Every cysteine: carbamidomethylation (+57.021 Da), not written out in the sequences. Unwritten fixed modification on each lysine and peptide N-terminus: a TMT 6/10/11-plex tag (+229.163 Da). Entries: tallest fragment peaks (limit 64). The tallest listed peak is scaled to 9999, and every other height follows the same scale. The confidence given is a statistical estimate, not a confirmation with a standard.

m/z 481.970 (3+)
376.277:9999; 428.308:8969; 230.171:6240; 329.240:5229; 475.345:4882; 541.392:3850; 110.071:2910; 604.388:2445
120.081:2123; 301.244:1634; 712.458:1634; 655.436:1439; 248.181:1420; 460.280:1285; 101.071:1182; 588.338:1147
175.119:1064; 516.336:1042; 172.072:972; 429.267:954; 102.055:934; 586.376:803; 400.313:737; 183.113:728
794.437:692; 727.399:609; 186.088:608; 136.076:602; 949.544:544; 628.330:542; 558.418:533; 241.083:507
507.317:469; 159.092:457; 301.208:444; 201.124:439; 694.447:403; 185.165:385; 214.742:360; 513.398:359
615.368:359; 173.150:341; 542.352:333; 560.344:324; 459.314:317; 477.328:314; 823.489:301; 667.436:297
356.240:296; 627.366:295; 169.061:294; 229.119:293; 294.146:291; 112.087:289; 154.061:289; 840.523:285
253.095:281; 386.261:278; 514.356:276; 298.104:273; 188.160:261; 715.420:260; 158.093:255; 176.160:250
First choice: VVINGQEVK (very high)
Formula: C59[13C]8H116N14[15N]2O18
Theoretical neutral mass: 1442.8863 Da
Explained intensity: 69%
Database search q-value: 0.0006
Protein: Leukotriene A-4 hydrolase (LTA4H, P09960)
Location: 65-73
Protein's organism: Homo sapiens
Fragment matches: 101.07 [Q immonium], 102.06 [E immonium], 158.09 [internal GQ-CO], 172.07 [internal NG], 186.09 [internal GQ], 201.12 [internal EV-CO], 229.12 [internal EV], 230.17 [cleaved tag], 301.24 [a1], 329.24 [b1], 376.28 [y1], 400.31 [a2], 428.31 [b2], 475.35 [y2], 513.40 [a3], 541.39 [b3], 586.38 [y3-H2O], 604.39 [y3], 655.44 [b4], 694.45 [b5-H2O], 712.46 [b5], 715.42 [y4-NH3], 823.49 [b6-NH3], 840.52 [b6]

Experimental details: This sample is of Homo sapiens origin. Sample conditions: strain: iPSC line with NKX2-1 GFP and SFTPC tdTomato reporters; material: iPSC-derived alveolar epithelial type 2 cells; genotype: doxycycline-inducible KRAS G12D in AAVS1; extract: whole proteome; tmt mix: doxycycline vs vehicle. enzyme=trypsin. Acquired on Q Exactive HF-X. Multiply charged fragments may be listed at their singly charged m/z, since the data were charge-deconvoluted.